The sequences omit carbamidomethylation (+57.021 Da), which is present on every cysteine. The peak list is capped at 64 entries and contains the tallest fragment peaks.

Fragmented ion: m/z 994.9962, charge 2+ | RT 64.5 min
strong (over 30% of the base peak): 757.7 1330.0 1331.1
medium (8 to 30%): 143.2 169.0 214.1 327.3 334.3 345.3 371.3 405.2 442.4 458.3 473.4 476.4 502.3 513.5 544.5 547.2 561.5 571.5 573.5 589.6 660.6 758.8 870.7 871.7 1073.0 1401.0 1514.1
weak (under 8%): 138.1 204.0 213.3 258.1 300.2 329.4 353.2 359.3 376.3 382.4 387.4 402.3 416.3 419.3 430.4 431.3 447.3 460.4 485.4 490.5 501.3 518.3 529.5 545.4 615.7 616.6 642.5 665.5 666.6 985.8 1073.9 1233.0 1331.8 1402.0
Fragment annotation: 345.3 is y3 | 460.4 is y4 | 573.5 is y5 | 870.7 is y8 | 985.8 is y9 | 1073.0 is y10 | 1330.0 is y12 | 1401.0 is y13 | 1514.1 is y14 | 143.2 is b2 | 214.1 is b3 | 476.4 is b5 | 589.6 is b6 | 327.3 is y3-18 | 442.4 is y4-18 | 458.3 is b5-18 | 571.5 is b6-18 | 561.5 is a6 | 660.6 is y6 or b7 | 757.7 is y7 or b8 | 871.7 is y8+i | 1073.9 is y10+i | 1331.1 is y12+i | 1402.0 is y13+i
Putative peptide: AAAFDLAPCSDLPSLDAVR
Posterior probability: 99%
PTMs: only the fixed ones
Molecular formula: C86H137N23O29S
Precursor error: +5.3 ppm
Share of listed intensity explained: 61%
Backbone bonds with an ion: 11 of 18
Neutral mass: 1987.978 Da
Order not shown by the fragments: F4-D5, P8-C9, L12-S14, A17-R19

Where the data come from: Species of origin: Sus scrofa domesticus. Experimental condition: strain: Yorkshire; material: seminal plasma extracellular vesicles; extract: ultracentrifugation-isolated vesicles, urea lysis, FASP trypsin digest. The protein sample was treated with trypsin for digestion. These are HCD spectra acquired on Orbitrap Fusion. MS2 resolution: low (0.5 m/z tolerance).